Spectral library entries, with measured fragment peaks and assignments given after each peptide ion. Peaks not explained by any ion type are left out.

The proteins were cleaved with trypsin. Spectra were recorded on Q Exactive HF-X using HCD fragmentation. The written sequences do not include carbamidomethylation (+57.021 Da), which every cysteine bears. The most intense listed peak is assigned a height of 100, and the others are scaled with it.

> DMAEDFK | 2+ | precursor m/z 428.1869
102.057;2.4 Imm-E
104.055;15.3 Imm-M
120.083;18.6 Imm-F
129.104;37.2 y1-H2O
130.088;12.2 y1-NH3
147.115;26.5 y1
173.095;3.3 internal AE-CO
201.090;8.5 internal AE
219.083;100.0 a2
229.068;5.7 b2-H2O
245.079;3.4 internal ED
247.078;22.1 b2
276.175;6.2 y2-H2O
294.185;59.9 y2
316.118;27.1 internal AED
318.115;2.1 b3
391.202;2.1 y3-H2O
409.214;15.8 y3
463.186;2.4 internal AEDF
520.246;6.7 y4-H2O
538.256;15.8 y4
591.282;2.7 y5-H2O
609.295;81.0 y5
740.341;2.4 y6
Probability: 0.99

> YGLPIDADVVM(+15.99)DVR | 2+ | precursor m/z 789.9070
104.054;8.5 Imm-M
136.077;36.8 Imm-Y
175.122;27.7 y1
221.095;40.4 b2
274.191;54.1 y2
326.175;39.6 internal PID
334.181;11.3 b3
389.222;10.6 y3
397.214;11.5 internal PIDA
431.235;10.1 b4
536.258;11.7 y4
591.318;14.1 y11-CH4SO++
611.316;8.9 internal PIDADV
623.319;100.0 y11++
635.329;20.9 y5
734.396;17.5 y6
785.425;10.2 y7-CH4SO
849.424;23.8 y7
856.465;9.2 y8-CH4SO
920.460;23.8 y8
971.495;29.1 y9-CH4SO
1035.489;73.6 y9
1084.579;9.1 y10-CH4SO
1148.571;18.0 y10
1181.632;27.7 y11-CH4SO
1245.631;46.2 y11
Probability: 0.99

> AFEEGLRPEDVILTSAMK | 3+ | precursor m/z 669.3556
102.057;3.2 Imm-E
104.054;2.2 Imm-M
120.083;71.7 Imm-F
129.104;7.8 y1-H2O
130.088;4.6 y1-NH3
143.120;1.4 internal GL-CO
147.115;11.9 y1
171.115;1.2 internal GL
185.168;1.4 internal VI-CO
191.121;100.0 a2
197.131;1.3 internal LT-H2O
199.184;2.1 internal IL-CO
213.163;2.0 internal VI
215.142;3.5 internal LT
219.116;42.5 b2
227.106;1.2 internal PE
227.179;1.7 internal IL
231.101;1.5 internal EE-CO
241.085;2.8 internal EE-H2O
249.127;7.1 internal FE-CO
259.095;3.7 internal EE
277.122;7.8 internal FE
278.157;11.5 y2
300.159;2.0 internal EGL
326.248;3.5 internal VIL
342.136;2.1 internal PED
348.160;6.6 b3
349.199;4.2 y3
406.167;1.5 internal FEE
436.230;7.0 y4
456.261;1.4 internal EGLR
477.205;1.4 b4
537.277;13.5 y5
602.320;1.2 y11++
622.310;1.4 b11++
650.363;17.7 y6
680.379;6.4 y12++
736.921;4.3 y13++
763.450;7.3 y7
765.432;31.0 y14++
803.412;2.7 b7
820.950;3.6 y15-H2O++
829.955;36.2 y15++
862.516;4.1 y8
885.470;10.0 y16-H2O++
894.476;60.2 y16++
968.017;3.4 y17++
977.544;2.0 y9
1144.542;4.0 b10
1203.646;3.7 y11
1243.614;4.4 b11
1356.695;1.2 b12
Probability: 0.99